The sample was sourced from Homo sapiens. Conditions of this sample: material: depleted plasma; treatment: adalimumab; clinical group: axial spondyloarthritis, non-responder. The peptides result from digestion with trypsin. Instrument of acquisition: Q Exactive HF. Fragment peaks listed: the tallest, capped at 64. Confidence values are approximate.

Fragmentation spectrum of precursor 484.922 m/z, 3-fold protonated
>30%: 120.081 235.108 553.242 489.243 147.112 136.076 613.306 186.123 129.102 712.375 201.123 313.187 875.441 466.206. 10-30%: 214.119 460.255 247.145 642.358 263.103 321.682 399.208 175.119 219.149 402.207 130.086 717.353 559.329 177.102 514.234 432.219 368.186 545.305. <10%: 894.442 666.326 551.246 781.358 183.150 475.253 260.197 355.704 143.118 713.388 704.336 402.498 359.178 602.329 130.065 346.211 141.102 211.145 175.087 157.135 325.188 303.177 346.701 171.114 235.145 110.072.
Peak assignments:
175.12,y1+
466.21,y4+
553.24,y5+
666.33,y6+
781.36,y7+
894.44,y8+
214.12,b2+
313.19,b3+
460.26,b4+
559.33,b5+
489.24,y5-CH4SO+
602.33,y6-CH4SO+
717.35,y7-CH4SO+
186.12,a2+
346.21,internal-VVF
475.25,internal-FVID
120.08,imm F
Leading candidate: NVVFVIDISGSM(+15.99)R (99%)
Modifications: oxidation on M12
Calculated mass: 1451.7443 Da
Bonds covered: 9 of 12
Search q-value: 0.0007
Protein match: Inter-alpha-trypsin inhibitor heavy chain H1 (ITIH1, P19827)
Location: 292-304
Protein's organism: Homo sapiens
Neutral mass: 1451.744 Da
Looks chimeric with: DFLGFYVVDSHR (3+, m/z 485.57): b2+ 263.10, y3+ 399.21, y4+ 514.23, y5+ 613.31, y6+ 712.38, y7+ 875.44